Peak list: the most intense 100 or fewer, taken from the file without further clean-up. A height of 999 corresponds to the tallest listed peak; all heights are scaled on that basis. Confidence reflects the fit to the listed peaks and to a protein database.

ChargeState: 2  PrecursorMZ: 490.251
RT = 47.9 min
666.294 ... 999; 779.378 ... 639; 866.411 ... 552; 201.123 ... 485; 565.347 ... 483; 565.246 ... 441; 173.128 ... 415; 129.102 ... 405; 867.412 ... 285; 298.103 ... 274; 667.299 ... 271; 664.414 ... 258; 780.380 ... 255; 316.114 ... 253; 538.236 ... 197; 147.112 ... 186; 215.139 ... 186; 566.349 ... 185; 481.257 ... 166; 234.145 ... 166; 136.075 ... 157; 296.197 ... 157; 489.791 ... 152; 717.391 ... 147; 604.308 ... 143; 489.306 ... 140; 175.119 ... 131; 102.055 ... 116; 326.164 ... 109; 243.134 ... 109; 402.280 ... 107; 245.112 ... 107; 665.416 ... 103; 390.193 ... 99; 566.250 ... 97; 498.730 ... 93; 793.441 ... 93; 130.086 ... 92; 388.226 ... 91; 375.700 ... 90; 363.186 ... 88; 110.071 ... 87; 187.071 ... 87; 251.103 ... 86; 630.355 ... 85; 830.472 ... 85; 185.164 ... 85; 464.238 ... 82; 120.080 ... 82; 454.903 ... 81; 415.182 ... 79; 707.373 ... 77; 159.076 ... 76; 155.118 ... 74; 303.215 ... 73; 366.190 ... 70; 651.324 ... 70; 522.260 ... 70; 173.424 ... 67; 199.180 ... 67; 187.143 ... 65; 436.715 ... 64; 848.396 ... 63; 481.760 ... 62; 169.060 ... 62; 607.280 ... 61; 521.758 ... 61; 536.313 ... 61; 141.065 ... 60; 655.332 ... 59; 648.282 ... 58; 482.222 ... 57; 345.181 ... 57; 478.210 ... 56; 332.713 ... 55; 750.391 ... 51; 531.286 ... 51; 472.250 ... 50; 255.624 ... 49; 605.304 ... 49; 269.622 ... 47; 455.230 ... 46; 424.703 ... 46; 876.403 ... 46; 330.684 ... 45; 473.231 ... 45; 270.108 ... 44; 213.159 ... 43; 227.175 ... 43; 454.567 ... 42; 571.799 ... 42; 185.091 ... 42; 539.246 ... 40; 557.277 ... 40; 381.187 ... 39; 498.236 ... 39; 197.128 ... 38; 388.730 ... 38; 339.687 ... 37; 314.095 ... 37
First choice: LSITSDESK
Confidence: 99%
Theoretical neutral mass: 978.4870 Da
Matched intensity: 47%
Bonds covered: 8 of 8
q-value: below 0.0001
Protein: Metallo-beta-lactamase domain protein (CLOSTASPAR_02833, C0D0P6)
Location: 320-328
Assigned peaks: 147.112 (y1), 234.145 (y2), 363.186 (y3), 478.210 (y4), 565.246 (y5), 666.294 (y6), 779.378 (y7), 390.193 (y7++), 866.411 (y8), 201.123 (b2), 129.102 (y1-H2O), 130.086 (y1-NH3), 345.181 (y3-H2O), 648.282 (y6-H2O), 381.187 (y7-H2O++), 848.396 (y8-H2O), 424.703 (y8-H2O++), 296.197 (b3-H2O), 173.128 (a2), 102.055 (imm(E)), 566.250 (y5 iso1), 667.299 (y6 iso1), 780.380 (y7 iso1), 867.412 (y8 iso1)

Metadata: Recorded for this sample: material: cell lysate; treatment: vehicle (DMSO); time: 4 h. Enzyme used for proteolysis: trypsin. MS/MS acquired on Orbitrap Fusion.